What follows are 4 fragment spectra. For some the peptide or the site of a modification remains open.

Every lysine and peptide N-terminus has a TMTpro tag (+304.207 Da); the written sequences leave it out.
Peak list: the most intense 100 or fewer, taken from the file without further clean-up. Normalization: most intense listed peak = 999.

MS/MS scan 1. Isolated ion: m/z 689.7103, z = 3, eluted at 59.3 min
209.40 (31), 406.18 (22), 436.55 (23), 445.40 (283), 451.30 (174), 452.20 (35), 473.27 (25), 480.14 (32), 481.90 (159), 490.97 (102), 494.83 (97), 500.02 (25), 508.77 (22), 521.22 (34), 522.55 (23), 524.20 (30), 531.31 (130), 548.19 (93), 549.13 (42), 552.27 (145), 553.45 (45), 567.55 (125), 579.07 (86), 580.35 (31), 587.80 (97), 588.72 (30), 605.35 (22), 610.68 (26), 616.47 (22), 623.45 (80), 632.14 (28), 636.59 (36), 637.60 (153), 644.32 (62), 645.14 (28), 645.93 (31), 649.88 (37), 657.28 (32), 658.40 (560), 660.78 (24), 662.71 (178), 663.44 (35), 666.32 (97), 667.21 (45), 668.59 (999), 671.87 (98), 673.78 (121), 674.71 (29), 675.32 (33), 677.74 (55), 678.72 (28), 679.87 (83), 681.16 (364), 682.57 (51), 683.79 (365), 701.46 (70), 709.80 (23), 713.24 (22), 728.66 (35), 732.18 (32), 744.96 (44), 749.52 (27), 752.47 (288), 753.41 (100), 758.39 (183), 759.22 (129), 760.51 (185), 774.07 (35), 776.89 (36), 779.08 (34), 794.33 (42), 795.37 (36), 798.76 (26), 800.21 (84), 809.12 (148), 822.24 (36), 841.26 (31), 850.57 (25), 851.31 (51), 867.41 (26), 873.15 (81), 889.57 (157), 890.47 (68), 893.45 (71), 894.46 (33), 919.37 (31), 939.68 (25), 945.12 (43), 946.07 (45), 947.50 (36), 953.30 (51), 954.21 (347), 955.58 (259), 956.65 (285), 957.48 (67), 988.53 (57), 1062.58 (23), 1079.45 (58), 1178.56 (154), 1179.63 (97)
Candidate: M(+15.99)EQLHSQVQSQK
Estimated confidence: fairly high, 95%
Explained peaks: 451.30 y1; 666.32 y3; 893.45 y5; 623.45 y8²⁺; 679.87 y9²⁺; 587.80 b7²⁺; 637.60 b8²⁺; 809.12 b11²⁺; 681.16 a3; 683.79 prec-H2O³⁺; 667.21 y3 M+1; 894.46 y5 M+1

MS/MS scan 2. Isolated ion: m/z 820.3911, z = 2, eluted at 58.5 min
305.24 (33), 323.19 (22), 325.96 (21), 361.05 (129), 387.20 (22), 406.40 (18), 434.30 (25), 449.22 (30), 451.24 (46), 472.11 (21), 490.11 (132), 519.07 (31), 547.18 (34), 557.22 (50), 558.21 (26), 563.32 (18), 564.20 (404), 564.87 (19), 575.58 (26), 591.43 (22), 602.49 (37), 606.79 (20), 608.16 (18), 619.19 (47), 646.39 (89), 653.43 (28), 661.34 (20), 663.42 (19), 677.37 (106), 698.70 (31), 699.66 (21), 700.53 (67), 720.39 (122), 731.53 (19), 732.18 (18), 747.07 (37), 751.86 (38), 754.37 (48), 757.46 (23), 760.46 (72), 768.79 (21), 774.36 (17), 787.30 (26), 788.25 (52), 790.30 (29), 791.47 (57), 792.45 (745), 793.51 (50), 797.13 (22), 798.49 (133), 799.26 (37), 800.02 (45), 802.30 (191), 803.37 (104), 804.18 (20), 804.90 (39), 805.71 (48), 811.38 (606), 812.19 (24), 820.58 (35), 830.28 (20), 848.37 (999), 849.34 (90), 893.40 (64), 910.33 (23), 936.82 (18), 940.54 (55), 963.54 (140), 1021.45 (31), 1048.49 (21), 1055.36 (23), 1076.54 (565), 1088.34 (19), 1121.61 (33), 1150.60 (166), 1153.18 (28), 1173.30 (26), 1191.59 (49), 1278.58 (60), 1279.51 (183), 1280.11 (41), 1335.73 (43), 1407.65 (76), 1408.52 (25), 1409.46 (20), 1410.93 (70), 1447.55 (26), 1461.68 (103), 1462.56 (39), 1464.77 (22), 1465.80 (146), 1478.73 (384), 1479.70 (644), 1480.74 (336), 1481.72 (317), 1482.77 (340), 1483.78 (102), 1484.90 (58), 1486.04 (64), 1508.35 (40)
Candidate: GSDLDTQEEGER
Estimated confidence: high, 99%
Explained peaks: 361.05 y3; 490.11 y4; 619.19 y5; 848.37 y7; 963.54 y8; 1076.54 y9; 1191.59 y10; 1278.58 y11; 449.22 b2; 564.20 b3; 677.37 b4; 792.45 b5; 893.40 b6; 1021.45 b7; 1150.60 b8; 1279.51 b9; 1465.80 b11; 774.36 b5-H2O; 1447.55 b11-H2O; 811.38 prec-H2O²⁺; 793.51 b5 M+1; 849.34 y7 M+1

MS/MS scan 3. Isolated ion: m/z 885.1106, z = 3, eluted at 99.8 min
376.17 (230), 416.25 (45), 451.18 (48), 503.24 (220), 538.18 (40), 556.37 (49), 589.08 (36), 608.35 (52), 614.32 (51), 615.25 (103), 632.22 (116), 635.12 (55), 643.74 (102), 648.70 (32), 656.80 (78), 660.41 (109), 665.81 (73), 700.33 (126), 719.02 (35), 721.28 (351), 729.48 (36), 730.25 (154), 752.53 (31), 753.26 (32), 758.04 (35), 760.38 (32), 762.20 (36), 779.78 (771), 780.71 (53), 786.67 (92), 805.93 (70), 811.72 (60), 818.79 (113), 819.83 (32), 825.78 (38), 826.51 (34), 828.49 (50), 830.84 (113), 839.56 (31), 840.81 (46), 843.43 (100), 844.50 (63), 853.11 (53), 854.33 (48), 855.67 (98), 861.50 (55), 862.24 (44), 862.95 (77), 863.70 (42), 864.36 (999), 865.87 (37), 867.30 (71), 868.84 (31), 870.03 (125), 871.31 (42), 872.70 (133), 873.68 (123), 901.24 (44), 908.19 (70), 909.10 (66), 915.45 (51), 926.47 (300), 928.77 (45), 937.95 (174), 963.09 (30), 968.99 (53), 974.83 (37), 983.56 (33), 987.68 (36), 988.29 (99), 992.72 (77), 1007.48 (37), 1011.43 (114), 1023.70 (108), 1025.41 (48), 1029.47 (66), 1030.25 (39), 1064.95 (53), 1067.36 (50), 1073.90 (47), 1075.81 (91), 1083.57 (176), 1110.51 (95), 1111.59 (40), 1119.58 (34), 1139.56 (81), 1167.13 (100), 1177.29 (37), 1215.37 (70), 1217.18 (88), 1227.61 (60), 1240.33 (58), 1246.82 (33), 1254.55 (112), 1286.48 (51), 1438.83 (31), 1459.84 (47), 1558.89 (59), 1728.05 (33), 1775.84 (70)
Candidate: APGQADANGEALDNVFFESLQR
Estimated confidence: high, 99%
Explained peaks: 416.25 y3; 503.24 y4; 632.22 y5; 926.47 y7; 1025.41 y8; 1139.56 y9; 1254.55 y10; 870.03 y15²⁺; 963.09 y17²⁺; 376.17 b1; 729.48 b5; 915.45 b7; 1029.47 b8; 1286.48 b11; 643.74 b11²⁺; 700.33 b12²⁺; 864.36 b15²⁺; 937.95 b16²⁺; 1075.81 b18²⁺; 1119.58 b19²⁺; 614.32 y5-H2O; 615.25 y5-NH3; 1007.48 y8-H2O; 855.67 b15-H2O²⁺; 1110.51 b19-H2O²⁺; 1167.13 b20-H2O²⁺; 1011.43 b8-H2O or b17²⁺

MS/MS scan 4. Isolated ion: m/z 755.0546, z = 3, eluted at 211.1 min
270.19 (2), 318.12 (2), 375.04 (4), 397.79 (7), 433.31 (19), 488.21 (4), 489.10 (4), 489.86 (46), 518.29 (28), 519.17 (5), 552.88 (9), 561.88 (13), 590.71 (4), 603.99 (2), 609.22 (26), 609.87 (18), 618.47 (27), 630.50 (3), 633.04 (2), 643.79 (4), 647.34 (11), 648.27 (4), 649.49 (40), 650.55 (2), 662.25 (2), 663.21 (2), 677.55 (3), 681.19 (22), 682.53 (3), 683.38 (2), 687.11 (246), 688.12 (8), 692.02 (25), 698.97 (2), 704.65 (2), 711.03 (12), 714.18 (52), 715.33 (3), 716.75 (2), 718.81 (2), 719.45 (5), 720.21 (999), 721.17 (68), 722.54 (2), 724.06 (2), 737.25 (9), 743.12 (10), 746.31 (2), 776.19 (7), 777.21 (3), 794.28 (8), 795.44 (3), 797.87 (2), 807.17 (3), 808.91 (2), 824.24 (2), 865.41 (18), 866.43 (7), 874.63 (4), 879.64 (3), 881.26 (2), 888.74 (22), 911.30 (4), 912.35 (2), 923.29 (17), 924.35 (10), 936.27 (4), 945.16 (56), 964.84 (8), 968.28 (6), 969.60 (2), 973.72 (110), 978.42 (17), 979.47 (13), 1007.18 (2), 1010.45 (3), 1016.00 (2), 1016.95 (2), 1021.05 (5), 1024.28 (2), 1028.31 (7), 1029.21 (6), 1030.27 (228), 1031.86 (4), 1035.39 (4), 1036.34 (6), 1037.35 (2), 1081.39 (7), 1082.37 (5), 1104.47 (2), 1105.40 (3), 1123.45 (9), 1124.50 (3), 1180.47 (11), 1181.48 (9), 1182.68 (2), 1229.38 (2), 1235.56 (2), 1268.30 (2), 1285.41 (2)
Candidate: NDIFAIGSLM(+15.99)DDYLGLVS
Estimated confidence: low, 60%
Not ruled out: something else, low, 40%
Explained peaks: 489.86 b6²⁺; 518.29 b7²⁺; 618.47 b9²⁺; 692.02 b10²⁺; 888.74 b13²⁺; 945.16 b14²⁺; 973.72 b15²⁺; 1030.27 b16²⁺; 720.21 b17³⁺; 609.22 b9-H2O²⁺

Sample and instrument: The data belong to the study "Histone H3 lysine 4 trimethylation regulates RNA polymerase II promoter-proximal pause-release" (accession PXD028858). Species of origin: Mus musculus. The sample: strain: E14 embryonic stem cells, DPY30-mAID; material: cells; extract: immunoprecipitate; mixed conditions: vehicle (DMSO) 0 h and auxin 8 h; anti-RNA polymerase II and IgG control pull-downs. Digestion: trypsin. Mass spectrometer Orbitrap Fusion Lumos, fragmentation CID. Low-resolution MS/MS; allow 0.5 m/z on fragment masses.